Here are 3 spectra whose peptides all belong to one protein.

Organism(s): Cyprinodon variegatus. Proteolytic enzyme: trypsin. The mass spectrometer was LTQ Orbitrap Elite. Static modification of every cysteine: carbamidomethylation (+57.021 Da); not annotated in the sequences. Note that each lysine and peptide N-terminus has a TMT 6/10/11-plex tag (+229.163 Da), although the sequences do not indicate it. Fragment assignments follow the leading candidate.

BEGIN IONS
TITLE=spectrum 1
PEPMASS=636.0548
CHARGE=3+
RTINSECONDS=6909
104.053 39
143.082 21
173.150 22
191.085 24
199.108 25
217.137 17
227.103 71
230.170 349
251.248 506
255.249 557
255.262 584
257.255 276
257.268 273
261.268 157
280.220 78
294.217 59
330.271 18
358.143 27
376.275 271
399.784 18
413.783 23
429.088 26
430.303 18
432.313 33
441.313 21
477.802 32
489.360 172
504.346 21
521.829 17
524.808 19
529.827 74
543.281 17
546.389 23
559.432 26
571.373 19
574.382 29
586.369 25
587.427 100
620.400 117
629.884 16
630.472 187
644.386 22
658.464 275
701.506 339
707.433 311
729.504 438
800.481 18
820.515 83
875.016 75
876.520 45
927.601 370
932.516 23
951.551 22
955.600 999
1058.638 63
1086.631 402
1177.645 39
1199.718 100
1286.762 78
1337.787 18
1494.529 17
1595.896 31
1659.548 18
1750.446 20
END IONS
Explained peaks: y1 at 376.28 | y2 at 489.36 | y3 at 620.40 | y4 at 707.43 | y5 at 820.52 | y6 at 951.55 | y8 at 1177.65 | b1 at 587.43 | b1 2+ at 294.22 | b2 at 658.46 | b3 at 729.50 | b4 2+ at 413.78 | b5 at 955.60 | b6 at 1086.63 | b7 at 1199.72 | b8 at 1286.76 | a1 at 559.43 | a2 at 630.47 | a3 at 701.51 | a5 at 927.60 | a6 at 1058.64 | internal AA at 143.08 | internal PE-CO at 199.11 | internal PE at 227.10 | internal PEM at 358.14 | immonium M at 104.05 | tag ion at 230.17
Rank 1: KAAPEMISMLK
Chance of being right: 0.99

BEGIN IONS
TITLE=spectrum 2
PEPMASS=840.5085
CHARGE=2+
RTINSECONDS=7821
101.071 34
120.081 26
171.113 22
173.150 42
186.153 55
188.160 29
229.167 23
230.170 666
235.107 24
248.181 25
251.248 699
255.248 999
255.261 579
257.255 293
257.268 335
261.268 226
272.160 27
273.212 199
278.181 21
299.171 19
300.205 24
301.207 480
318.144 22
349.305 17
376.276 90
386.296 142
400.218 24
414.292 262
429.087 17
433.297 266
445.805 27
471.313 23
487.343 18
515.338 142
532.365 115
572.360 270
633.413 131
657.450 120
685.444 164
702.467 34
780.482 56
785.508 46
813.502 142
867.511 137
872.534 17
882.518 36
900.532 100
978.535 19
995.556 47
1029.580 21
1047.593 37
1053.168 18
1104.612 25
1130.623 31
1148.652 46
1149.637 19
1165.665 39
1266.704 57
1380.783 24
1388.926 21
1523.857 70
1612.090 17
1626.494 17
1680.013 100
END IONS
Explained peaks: y1 at 376.28 | y2 at 433.30 | y3 at 532.37 | y4 at 633.41 | y5 at 780.48 | y6 at 867.51 | b1 at 301.21 | b2 at 414.29 | b3 at 515.34 | b4 at 572.36 | b5 at 685.44 | b6 at 813.50 | b7 at 900.53 | b8 at 1047.59 | b9 at 1148.65 | b7-H2O at 882.52 | a1 at 273.21 | a2 at 386.30 | a3 at 487.34 | a5 at 657.45 | a6 at 785.51 | a7 at 872.53 | precursor at 1680.01 | internal ITG at 272.16 | internal GLQ at 299.17 | internal TGLQ at 400.22 | immonium Q at 101.07 | immonium F at 120.08 | tag ion at 230.17
Rank 1: AITGLQSFTVGK
Chance of being right: 0.99

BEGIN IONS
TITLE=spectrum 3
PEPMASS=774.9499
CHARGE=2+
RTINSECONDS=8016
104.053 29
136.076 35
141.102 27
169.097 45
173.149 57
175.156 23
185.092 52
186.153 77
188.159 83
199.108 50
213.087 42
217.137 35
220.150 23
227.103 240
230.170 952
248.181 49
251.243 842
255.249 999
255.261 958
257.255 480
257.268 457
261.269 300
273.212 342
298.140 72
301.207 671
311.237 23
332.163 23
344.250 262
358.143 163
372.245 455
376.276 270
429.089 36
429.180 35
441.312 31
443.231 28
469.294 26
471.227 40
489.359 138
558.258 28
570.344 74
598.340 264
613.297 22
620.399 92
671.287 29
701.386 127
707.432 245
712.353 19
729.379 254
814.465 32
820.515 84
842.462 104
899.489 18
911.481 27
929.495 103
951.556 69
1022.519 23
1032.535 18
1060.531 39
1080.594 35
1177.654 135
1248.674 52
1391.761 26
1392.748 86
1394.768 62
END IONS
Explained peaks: y1 at 376.28 | y2 at 489.36 | y3 at 620.40 | y4 at 707.43 | y5 at 820.52 | y6 at 951.56 | y7 at 1080.59 | y8 at 1177.65 | b1 at 301.21 | b2 at 372.25 | b3 at 469.29 | b4 at 598.34 | b5 at 729.38 | b6 at 842.46 | b7 at 929.50 | b8 at 1060.53 | b7-H2O at 911.48 | a1 at 273.21 | a2 at 344.25 | a4 at 570.34 | a5 at 701.39 | a6 at 814.47 | a8 at 1032.54 | internal APE at 298.14 | internal MIS at 332.16 | internal PEM at 358.14 | internal APEM at 429.18 | internal PEMI at 471.23 | internal PEMIS at 558.26 | immonium M at 104.05 | tag ion at 230.17
Rank 1: AAPEMISMLK
Chance of being right: 0.99

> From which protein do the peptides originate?
Glutaryl-CoA dehydrogenase, mitochondrial (A0A3Q2DWH7).

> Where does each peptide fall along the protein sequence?
KAAPEMISMLK (363-373), AAPEMISMLK (364-373), AITGLQSFTVGK (429-440).

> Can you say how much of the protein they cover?
5% of the protein: 23 of 440 residues.